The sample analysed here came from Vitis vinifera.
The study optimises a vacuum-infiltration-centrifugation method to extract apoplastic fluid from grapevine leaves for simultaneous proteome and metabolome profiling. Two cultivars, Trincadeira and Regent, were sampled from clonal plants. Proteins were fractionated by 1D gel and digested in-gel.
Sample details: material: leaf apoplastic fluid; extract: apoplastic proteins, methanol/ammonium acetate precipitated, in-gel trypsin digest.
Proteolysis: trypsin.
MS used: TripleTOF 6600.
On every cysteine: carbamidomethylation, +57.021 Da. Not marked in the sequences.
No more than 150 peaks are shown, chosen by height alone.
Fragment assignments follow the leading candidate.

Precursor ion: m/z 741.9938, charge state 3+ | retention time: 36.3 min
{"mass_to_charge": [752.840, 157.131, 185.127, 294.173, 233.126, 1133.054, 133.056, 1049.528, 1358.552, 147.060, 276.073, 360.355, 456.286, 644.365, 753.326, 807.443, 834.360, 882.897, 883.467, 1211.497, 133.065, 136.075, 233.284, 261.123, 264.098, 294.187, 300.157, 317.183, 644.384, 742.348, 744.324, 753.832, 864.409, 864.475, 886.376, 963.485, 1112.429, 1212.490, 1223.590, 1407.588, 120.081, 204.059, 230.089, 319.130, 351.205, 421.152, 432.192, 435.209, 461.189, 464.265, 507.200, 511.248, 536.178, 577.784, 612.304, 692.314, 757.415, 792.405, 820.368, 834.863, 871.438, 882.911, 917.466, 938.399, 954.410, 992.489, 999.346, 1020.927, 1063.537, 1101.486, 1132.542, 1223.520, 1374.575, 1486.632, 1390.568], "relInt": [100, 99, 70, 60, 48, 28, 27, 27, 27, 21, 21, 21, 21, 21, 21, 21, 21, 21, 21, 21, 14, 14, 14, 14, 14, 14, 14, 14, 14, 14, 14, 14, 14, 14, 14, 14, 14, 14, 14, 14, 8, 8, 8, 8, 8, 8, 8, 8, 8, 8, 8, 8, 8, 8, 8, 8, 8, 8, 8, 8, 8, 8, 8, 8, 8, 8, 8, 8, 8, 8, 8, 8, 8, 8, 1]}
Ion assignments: Imm-F (120.081); Imm-Y (136.075); a2 (157.131); b2 (185.127); y2 (294.187); b3 (300.157); internal CPY (421.152); internal HNLV (464.265); internal DCPY (536.178); y12-NH3^2+ (744.324); y12^2+ (752.840); y6 (757.415); y13^2+ (834.360); y13^2+ M+1 (834.863); y14^2+ (882.897); y7 (917.466); y15-NH3^2+ (954.410); y9 (1132.542); y11-NH3 (1390.568); y11 (1407.588); y12-H2O (1486.632)
Shortlist: {"AIDCPYPCDNTCHNLVFK": "99%"}
Bond coverage: 10 of 17
Neutral mass: 2222.960 Da
Order not shown by the fragments: A1-I2, C8-D9, N10-T11, H13-V16, F17-K18